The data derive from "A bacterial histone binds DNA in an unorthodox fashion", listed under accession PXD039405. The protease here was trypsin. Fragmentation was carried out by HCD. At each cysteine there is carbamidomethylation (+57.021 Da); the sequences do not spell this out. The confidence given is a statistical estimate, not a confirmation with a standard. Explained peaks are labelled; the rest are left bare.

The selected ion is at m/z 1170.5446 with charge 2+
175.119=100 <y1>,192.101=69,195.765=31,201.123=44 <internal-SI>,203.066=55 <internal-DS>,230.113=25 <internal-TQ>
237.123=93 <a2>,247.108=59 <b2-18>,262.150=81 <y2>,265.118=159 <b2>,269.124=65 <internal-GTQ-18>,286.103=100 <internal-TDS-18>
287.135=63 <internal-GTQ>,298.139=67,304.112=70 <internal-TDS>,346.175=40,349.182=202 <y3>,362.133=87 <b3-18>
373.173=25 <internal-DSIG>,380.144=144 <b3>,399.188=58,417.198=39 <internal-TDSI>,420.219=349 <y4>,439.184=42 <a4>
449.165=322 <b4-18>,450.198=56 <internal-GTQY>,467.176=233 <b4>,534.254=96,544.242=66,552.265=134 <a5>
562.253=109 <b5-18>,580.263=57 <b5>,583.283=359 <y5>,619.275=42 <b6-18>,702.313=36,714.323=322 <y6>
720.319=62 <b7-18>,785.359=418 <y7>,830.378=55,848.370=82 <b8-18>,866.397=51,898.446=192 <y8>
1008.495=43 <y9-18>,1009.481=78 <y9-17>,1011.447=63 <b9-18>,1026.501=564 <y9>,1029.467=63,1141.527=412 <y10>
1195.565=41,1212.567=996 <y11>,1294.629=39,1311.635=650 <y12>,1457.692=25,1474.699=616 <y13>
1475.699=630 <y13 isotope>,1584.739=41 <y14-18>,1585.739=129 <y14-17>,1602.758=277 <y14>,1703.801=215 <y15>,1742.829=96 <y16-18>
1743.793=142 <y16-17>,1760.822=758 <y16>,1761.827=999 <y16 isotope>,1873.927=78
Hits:
* YTDSIGTQYVADQLAMYASSR, probability 0.99
Molecular formula: C101H154N26O36S; Precursor error: +0.3 ppm; Intensity explained: 93%; Backbone bonds with an ion: 19 of 20; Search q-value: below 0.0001; Protein: enoyl-CoA hydratase (B9G79_09875, A0A1Z3N8R3); Location: 674-694; Neutral mass: 2339.075 Da; Stretches of unproven order: Y1-T2